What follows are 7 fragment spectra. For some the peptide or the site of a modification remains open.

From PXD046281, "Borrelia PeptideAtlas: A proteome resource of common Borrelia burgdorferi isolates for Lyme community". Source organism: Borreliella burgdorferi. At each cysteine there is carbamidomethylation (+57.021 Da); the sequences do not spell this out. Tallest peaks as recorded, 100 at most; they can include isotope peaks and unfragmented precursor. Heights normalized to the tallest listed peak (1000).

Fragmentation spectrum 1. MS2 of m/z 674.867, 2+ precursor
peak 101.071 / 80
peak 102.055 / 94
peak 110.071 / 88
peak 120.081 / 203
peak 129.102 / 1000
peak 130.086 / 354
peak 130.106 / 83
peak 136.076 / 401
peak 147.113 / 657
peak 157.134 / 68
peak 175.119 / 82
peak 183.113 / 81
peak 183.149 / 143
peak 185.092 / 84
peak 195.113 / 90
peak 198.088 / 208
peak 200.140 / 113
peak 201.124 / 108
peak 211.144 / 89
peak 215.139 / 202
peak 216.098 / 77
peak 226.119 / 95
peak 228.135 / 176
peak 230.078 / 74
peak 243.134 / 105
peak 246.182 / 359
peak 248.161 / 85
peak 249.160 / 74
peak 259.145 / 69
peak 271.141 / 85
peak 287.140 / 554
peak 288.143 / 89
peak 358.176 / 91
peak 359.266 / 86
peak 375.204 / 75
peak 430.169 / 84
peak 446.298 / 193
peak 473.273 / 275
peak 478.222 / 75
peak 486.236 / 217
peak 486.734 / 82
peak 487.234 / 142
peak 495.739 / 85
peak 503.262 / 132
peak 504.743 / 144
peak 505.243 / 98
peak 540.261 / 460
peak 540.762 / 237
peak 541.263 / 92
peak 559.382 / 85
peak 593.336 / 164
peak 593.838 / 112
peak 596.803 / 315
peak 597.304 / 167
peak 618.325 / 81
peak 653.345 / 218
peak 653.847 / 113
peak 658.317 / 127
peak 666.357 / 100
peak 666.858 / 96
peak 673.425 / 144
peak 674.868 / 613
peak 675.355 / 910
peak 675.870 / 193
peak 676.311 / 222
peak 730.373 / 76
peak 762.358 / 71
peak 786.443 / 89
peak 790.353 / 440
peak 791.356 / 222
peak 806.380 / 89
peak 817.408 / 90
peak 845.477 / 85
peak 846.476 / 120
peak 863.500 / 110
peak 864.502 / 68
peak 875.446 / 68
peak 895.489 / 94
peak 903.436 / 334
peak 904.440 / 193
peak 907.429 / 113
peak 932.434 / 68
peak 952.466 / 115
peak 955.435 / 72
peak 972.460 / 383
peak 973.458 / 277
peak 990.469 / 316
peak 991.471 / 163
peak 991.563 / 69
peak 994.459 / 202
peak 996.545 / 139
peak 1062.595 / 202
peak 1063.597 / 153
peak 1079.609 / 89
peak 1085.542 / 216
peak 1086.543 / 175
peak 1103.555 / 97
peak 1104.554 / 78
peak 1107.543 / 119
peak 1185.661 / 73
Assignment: no peptide assigned
Precursor neutral mass: 1347.719 Da

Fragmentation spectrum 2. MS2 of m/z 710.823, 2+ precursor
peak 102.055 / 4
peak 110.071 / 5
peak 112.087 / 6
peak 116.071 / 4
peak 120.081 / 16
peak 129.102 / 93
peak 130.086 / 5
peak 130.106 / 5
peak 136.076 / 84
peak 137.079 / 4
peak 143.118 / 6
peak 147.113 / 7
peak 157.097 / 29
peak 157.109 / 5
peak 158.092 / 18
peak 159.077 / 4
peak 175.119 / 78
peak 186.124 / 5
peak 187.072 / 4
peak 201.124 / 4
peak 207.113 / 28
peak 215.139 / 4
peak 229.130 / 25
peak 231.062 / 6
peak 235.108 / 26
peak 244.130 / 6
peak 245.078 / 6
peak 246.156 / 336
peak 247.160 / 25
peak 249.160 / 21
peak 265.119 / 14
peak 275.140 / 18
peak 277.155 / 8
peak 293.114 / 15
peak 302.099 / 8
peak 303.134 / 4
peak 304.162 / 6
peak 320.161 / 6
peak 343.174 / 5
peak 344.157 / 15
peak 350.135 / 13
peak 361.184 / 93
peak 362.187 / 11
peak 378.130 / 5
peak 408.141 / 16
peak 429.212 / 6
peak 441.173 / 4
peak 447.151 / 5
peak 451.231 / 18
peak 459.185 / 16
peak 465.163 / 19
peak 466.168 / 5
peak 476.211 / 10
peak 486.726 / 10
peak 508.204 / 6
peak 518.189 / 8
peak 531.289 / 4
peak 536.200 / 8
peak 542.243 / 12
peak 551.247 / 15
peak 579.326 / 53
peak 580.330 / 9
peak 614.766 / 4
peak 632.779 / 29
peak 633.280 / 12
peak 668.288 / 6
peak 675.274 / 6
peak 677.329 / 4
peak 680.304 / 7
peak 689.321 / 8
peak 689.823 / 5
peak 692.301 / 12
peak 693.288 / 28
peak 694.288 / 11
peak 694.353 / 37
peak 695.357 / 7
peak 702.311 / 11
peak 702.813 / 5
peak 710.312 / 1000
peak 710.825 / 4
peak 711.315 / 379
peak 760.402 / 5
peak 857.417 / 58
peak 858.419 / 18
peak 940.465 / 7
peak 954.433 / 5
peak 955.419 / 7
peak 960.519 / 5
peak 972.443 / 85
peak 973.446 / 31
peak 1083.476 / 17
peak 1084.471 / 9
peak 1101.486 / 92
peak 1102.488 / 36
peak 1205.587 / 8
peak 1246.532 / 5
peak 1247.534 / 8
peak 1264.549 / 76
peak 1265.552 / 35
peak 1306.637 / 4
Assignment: [Acetyl]-IYEDYDKFER selected as M+1 0.90
Modified residues: acetylation on the N-terminus
Intensity explained: 29%
Bonds covered: 9 of 9
Precursor neutral mass: 1419.631 Da (M+1 peak)
Fragment annotation: 175.119 (y(1)) | 304.162 (y(2)) | 451.231 (y(3)) | 579.326 (y(4)) | 694.353 (y(5)) | 857.417 (y(6)) | 429.212 (y(6)^2) | 972.443 (y(7)) | 486.726 (y(7)^2) | 1101.486 (y(8)) | 551.247 (y(8)^2) | 1264.549 (y(9)) | 632.779 (y(9)^2) | 157.109 (y(1)-18) | 158.092 (y(1)-17) | 677.329 (y(5)-17) | 954.433 (y(7)-18) | 955.419 (y(7)-17) | 1083.476 (y(8)-18) | 542.243 (y(8)-18^2) | 1246.532 (y(9)-18) | 1247.534 (y(9)-17) | 476.211 (b(7)-18^2) | 244.130 (internal DK) | 245.078 (internal ED) | 265.119 (internal YE-28) | 293.114 (internal YE) | 408.141 (internal YED) | 102.055 (immonium E) | 112.087 (immonium R-17) | 120.081 (immonium F) | 136.076 (immonium Y) | 137.079 (immonium Y iso1) | 580.330 (y(4) iso1) | 633.280 (y(9)^2 iso1) | 695.357 (y(5) iso1) | 858.419 (y(6) iso1) | 973.446 (y(7) iso1) | 1084.471 (y(8)-18 iso1) | 1102.488 (y(8) iso1) | 1265.552 (y(9) iso1)

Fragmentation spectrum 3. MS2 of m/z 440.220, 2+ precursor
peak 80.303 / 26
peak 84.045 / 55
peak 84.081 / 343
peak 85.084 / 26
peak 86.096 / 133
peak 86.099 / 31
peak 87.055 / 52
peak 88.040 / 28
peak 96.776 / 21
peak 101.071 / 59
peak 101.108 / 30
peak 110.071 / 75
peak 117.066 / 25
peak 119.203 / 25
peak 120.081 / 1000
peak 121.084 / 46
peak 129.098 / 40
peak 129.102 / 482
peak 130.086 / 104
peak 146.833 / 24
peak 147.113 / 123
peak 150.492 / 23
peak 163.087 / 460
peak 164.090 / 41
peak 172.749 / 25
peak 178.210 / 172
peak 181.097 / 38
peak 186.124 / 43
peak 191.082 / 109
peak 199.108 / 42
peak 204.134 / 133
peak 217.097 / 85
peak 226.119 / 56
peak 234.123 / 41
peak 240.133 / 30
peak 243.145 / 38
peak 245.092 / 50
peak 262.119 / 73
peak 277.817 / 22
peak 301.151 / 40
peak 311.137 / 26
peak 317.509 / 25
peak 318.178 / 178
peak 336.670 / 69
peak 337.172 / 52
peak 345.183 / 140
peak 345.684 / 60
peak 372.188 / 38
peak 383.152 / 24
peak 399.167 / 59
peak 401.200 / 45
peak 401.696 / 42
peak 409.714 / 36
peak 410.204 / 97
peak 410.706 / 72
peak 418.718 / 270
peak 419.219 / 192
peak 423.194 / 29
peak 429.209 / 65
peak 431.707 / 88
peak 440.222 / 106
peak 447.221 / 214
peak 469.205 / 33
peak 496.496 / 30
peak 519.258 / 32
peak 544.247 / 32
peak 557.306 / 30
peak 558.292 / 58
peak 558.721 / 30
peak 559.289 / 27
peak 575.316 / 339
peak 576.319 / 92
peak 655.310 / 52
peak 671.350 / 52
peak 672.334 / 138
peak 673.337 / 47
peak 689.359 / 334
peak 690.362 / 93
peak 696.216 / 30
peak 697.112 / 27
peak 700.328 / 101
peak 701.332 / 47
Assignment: [Acetyl]-FNKENGK selected as M+1 0.90
Modified residues: acetylation on the N-terminus
Intensity explained: 58%
Bonds covered: 6 of 6
Precursor neutral mass: 878.425 Da (M+1 peak)
Fragment annotation: 147.113 (y(1)) | 204.134 (y(2)) | 318.178 (y(3)) | 447.221 (y(4)) | 575.316 (y(5)) | 689.359 (y(6)) | 345.183 (y(6)^2) | 129.102 (y(1)-18) | 130.086 (y(1)-17) | 186.124 (y(2)-18) | 301.151 (y(3)-17) | 429.209 (y(4)-18) | 557.306 (y(5)-18) | 558.292 (y(5)-17) | 671.350 (y(6)-18) | 672.334 (y(6)-17) | 336.670 (y(6)-17^2) | 544.247 (b(4)-17) | 243.145 (internal NK) | 372.188 (internal NKE) | 84.045 (immonium E-18) | 84.081 (immonium K-17) | 87.055 (immonium N) | 101.108 (immonium K) | 120.081 (immonium F) | 85.084 (immonium K-17 iso1) | 121.084 (immonium F iso1) | 337.172 (y(6)-17^2 iso1) | 345.684 (y(6)^2 iso1) | 559.289 (y(5)-17 iso1) | 576.319 (y(5) iso1) | 673.337 (y(6)-17 iso1) | 690.362 (y(6) iso1)

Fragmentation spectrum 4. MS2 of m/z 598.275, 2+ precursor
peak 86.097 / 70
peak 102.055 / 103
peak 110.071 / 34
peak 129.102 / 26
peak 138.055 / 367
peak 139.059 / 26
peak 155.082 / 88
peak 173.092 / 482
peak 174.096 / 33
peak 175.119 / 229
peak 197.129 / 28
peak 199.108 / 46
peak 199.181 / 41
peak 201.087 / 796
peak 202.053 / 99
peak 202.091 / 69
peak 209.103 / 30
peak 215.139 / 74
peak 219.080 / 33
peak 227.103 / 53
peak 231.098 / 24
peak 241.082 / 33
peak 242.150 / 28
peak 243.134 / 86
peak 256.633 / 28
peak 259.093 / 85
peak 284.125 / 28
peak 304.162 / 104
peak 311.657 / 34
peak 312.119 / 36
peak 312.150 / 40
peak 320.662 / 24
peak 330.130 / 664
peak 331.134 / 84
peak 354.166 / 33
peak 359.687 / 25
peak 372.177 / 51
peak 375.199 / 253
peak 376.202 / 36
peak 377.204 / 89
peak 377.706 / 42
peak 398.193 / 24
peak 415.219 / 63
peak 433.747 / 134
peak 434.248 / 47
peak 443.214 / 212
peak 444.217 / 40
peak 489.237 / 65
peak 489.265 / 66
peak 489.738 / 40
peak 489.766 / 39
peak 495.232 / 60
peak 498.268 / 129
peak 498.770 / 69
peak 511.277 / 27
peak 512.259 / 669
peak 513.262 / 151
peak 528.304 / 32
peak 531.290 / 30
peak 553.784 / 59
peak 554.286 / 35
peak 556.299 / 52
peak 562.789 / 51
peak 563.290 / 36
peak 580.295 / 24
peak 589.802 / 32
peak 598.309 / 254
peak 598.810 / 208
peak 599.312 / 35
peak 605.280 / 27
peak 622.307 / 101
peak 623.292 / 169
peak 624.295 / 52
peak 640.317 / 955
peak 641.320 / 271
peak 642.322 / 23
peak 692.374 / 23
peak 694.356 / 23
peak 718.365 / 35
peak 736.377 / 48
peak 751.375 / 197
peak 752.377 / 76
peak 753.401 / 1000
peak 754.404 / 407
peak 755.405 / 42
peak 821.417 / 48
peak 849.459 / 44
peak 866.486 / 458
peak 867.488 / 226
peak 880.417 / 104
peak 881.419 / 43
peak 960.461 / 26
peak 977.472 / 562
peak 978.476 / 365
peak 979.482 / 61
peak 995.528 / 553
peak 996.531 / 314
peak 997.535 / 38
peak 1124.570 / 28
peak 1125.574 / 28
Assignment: no peptide assigned
Precursor neutral mass: 1194.535 Da

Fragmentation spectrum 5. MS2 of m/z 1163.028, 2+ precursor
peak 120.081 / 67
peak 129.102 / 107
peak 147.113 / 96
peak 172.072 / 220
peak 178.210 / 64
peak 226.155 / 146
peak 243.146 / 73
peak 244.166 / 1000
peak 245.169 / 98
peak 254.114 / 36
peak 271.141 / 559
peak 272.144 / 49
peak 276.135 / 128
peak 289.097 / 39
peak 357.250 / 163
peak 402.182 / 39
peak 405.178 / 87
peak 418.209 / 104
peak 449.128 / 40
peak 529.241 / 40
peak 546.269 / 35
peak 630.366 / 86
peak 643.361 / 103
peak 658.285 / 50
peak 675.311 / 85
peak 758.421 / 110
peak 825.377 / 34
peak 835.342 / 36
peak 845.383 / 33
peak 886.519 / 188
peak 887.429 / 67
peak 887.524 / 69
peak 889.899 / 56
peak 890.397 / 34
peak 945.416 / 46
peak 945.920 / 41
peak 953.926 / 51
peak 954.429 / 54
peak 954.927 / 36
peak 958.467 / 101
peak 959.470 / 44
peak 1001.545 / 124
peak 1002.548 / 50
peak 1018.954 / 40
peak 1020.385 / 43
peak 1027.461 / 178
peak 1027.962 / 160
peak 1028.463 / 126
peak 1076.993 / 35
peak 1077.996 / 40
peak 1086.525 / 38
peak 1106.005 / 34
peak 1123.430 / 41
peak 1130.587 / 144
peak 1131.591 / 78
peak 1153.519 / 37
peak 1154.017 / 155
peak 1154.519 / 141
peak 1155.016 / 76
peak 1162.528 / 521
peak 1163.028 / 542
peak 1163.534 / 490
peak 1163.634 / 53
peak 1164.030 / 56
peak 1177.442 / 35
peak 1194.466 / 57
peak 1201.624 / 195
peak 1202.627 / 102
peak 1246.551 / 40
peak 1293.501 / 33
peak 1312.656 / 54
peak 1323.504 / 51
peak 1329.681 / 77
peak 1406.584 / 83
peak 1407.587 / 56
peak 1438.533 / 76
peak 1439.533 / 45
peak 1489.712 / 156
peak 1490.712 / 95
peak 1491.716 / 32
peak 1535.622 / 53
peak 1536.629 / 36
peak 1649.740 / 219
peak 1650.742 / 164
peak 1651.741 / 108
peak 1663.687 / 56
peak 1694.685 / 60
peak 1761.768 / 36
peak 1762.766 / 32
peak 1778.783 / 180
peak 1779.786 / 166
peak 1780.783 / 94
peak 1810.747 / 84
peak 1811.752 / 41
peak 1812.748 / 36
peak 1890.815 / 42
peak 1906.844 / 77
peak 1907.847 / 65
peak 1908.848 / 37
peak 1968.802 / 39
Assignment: NGVFQECCQAEDKGACLLPK selected as M+1 0.99
Modified residues: only the fixed ones
Intensity explained: 88%
Bonds covered: 16 of 19
Precursor neutral mass: 2324.041 Da (M+1 peak)
Fragment annotation: 147.113 (y(1)) | 244.166 (y(2)) | 357.250 (y(3)) | 630.366 (y(5)) | 758.421 (y(7)) | 886.519 (y(8)) | 1001.545 (y(9)) | 1130.587 (y(10)) | 1201.624 (y(11)) | 1329.681 (y(12)) | 1489.712 (y(13)) | 1649.740 (y(14)) | 825.377 (y(14)^2) | 1778.783 (y(15)) | 889.899 (y(15)^2) | 1906.844 (y(16)) | 953.926 (y(16)^2) | 1027.461 (y(17)^2) | 1076.993 (y(18)^2) | 172.072 (b(2)) | 271.141 (b(3)) | 418.209 (b(4)) | 546.269 (b(5)) | 675.311 (b(6)) | 835.342 (b(7)) | 1123.430 (b(9)) | 1194.466 (b(10)) | 1323.504 (b(11)) | 1438.533 (b(12)) | 1694.685 (b(15)) | 129.102 (y(1)-18) | 226.155 (y(2)-18) | 1312.656 (y(12)-17) | 1761.768 (y(15)-17) | 945.416 (y(16)-17^2) | 1018.954 (y(17)-17^2) | 254.114 (b(3)-17) | 529.241 (b(5)-17) | 658.285 (b(6)-17) | 1177.442 (b(10)-17) | 243.146 (a(3)) | 1153.519 (precursor-18^2) | 1154.017 (precursor-17^2) | 1162.528 (precursor^2) | 276.135 (internal FQ) | 289.097 (internal CQ) | 402.182 (internal GACL) | 405.178 (internal FQE) | 449.128 (internal CCQ) | 120.081 (immonium F) | 245.169 (y(2) iso1) | 272.144 (b(3) iso1) | 887.524 (y(8) iso1) | 890.397 (y(15)^2 iso1) | 945.920 (y(16)-17^2 iso1) | 954.429 (y(16)^2 iso1) | 954.927 (y(16)^2 iso2) | 1002.548 (y(9) iso1) | 1027.962 (y(17)^2 iso1) | 1028.463 (y(17)^2 iso2) | 1131.591 (y(10) iso1) | 1154.519 (precursor-17^2 iso1) | 1155.016 (precursor-17^2 iso2) | 1163.028 (precursor^2 iso1) | 1163.534 (precursor^2 iso2) | 1164.030 (precursor^2 iso3) | 1202.627 (y(11) iso1) | 1439.533 (b(12) iso1) | 1490.712 (y(13) iso1) | 1491.716 (y(13) iso2) | 1650.742 (y(14) iso1) | 1651.741 (y(14) iso2) | 1762.766 (y(15)-17 iso1) | 1779.786 (y(15) iso1) | 1780.783 (y(15) iso2) | 1907.847 (y(16) iso1) | 1908.848 (y(16) iso2)

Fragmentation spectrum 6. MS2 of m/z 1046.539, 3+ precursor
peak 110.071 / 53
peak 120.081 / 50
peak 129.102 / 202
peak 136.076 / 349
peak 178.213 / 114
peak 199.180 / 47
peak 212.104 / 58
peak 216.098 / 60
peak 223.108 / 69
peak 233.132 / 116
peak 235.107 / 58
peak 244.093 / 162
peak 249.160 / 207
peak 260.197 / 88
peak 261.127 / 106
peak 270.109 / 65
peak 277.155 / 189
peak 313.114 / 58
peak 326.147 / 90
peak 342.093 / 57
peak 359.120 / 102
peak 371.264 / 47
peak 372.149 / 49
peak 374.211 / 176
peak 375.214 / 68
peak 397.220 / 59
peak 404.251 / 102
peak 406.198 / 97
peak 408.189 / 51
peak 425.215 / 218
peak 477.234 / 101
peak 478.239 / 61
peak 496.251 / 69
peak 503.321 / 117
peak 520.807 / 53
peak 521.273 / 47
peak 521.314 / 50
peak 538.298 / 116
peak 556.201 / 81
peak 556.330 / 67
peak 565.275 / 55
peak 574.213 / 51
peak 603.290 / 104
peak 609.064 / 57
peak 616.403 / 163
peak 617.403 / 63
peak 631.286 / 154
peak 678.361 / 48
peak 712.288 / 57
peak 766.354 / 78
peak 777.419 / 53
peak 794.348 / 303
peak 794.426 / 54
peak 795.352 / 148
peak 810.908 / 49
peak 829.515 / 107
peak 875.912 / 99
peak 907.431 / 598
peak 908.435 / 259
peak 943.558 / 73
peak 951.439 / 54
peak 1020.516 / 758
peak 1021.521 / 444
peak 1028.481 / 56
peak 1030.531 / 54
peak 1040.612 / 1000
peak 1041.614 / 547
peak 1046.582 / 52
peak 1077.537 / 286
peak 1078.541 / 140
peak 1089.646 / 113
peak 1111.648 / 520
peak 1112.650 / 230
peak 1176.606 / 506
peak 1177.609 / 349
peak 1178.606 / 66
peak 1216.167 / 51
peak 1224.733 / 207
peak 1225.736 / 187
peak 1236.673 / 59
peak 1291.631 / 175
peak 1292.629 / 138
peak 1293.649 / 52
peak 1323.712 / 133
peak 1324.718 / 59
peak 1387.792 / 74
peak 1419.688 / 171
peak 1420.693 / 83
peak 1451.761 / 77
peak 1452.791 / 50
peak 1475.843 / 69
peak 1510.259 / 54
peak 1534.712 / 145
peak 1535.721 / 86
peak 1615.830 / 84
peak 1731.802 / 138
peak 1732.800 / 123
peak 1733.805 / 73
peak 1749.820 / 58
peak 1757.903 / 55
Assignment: [Glu->pyro-Glu]-ELGPDHYIIGVDQDQSYLAPNNVIVSAVK selected as M+1 0.99
Modified residues: cyclisation to pyroglutamate on the N-terminus
Intensity explained: 78%
Bonds covered: 18 of 28
Precursor neutral mass: 3136.595 Da (M+1 peak)
Fragment annotation: 404.251 (y(4)) | 503.321 (y(5)) | 616.403 (y(6)) | 829.515 (y(8)) | 943.558 (y(9)) | 1040.612 (y(10)) | 520.807 (y(10)^2) | 1111.648 (y(11)) | 556.330 (y(11)^2) | 1224.733 (y(12)) | 1387.792 (y(13)) | 1030.531 (y(19)^2) | 631.286 (b(6)) | 794.348 (b(7)) | 907.431 (b(8)) | 1020.516 (b(9)) | 1077.537 (b(10)) | 1176.606 (b(11)) | 1291.631 (b(12)) | 1419.688 (b(13)) | 1534.712 (b(14)) | 1749.820 (b(16)) | 129.102 (y(1)-18) | 1731.802 (b(16)-18) | 603.290 (a(6)) | 766.354 (a(7)) | 212.104 (internal PN) | 216.098 (internal QS) | 244.093 (internal DQ) | 249.160 (internal YI-28) | 270.109 (internal GPD) | 277.155 (internal YI) | 326.147 (internal PNN) | 359.120 (internal DQD) | 372.149 (internal QDQ) | 425.215 (internal PNNV) | 538.298 (internal PNNVI) | 110.071 (immonium H) | 136.076 (immonium Y) | 521.314 (y(10)^2 iso1) | 617.403 (y(6) iso1) | 795.352 (b(7) iso1) | 908.435 (b(8) iso1) | 1021.521 (b(9) iso1) | 1041.614 (y(10) iso1) | 1078.541 (b(10) iso1) | 1112.650 (y(11) iso1) | 1177.609 (b(11) iso1) | 1178.606 (b(11) iso2) | 1225.736 (y(12) iso1) | 1292.629 (b(12) iso1) | 1293.649 (b(12) iso2) | 1420.693 (b(13) iso1) | 1535.721 (b(14) iso1) | 1732.800 (b(16)-18 iso1) | 1733.805 (b(16)-18 iso2)

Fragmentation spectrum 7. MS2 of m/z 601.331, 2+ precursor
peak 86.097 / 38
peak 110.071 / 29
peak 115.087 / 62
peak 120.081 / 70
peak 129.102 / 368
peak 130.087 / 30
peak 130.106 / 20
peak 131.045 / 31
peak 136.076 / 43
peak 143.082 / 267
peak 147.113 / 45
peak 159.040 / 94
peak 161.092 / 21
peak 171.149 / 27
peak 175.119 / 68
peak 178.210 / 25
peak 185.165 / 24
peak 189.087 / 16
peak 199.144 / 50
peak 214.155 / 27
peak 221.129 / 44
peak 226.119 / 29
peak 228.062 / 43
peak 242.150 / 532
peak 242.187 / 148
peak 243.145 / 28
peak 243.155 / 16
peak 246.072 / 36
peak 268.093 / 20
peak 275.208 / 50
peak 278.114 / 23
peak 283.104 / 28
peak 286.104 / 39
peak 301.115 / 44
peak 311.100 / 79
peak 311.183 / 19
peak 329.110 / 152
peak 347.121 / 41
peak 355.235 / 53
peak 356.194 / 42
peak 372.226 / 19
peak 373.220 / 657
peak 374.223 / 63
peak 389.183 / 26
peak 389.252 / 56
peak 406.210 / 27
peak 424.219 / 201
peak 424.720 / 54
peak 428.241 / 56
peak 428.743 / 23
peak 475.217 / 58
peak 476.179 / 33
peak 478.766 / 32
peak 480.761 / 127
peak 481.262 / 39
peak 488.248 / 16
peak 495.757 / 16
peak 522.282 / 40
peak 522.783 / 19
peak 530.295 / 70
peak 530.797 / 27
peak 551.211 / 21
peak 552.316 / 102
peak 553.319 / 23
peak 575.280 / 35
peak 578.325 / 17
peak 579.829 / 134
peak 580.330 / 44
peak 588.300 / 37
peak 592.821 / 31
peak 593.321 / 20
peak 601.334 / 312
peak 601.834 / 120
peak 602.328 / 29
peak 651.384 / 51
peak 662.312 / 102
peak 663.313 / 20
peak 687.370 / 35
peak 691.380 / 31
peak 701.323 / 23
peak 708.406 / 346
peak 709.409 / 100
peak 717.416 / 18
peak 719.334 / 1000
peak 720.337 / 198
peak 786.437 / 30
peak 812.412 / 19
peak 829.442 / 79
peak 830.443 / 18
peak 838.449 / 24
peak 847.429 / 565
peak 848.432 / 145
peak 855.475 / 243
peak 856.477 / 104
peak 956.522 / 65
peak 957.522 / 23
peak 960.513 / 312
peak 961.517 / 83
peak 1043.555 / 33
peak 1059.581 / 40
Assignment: [Acetyl]-VVLKGSSDPTR selected as M+1 0.99
Modified residues: acetylation on the N-terminus
Intensity explained: 45%
Bonds covered: 9 of 10
Precursor neutral mass: 1200.647 Da (M+1 peak)
Fragment annotation: 175.119 (y(1)) | 373.220 (y(3)) | 488.248 (y(4)) | 575.280 (y(5)) | 662.312 (y(6)) | 719.334 (y(7)) | 847.429 (y(8)) | 424.219 (y(8)^2) | 960.513 (y(9)) | 480.761 (y(9)^2) | 1059.581 (y(10)) | 530.295 (y(10)^2) | 356.194 (y(3)-17) | 701.323 (y(7)-18) | 406.210 (b(8)-17^2) | 242.187 (internal LK) | 347.121 (internal GSSD) | 86.097 (immonium L/I) | 374.223 (y(3) iso1) | 424.720 (y(8)^2 iso1) | 481.262 (y(9)^2 iso1) | 530.797 (y(10)^2 iso1) | 663.313 (y(6) iso1) | 720.337 (y(7) iso1) | 848.432 (y(8) iso1) | 961.517 (y(9) iso1)